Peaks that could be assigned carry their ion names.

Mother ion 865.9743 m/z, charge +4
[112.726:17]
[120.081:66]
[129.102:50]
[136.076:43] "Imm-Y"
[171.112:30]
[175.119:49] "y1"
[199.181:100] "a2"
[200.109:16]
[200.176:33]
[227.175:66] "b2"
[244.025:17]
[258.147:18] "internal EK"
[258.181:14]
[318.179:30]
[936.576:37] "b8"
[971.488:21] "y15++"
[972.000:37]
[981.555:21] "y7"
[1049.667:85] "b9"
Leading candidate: LLLEKPEILLLDEPTNYLDEQHIEWLKR (60%)
Observed mass: 3459.868 Da

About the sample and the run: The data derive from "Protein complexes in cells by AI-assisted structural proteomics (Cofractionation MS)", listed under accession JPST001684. The origin of the sample is Bacillus subtilis subsp. subtilis str. 168. Sample details: strain: 168. Protease: trypsin. Instrument = Q Exactive.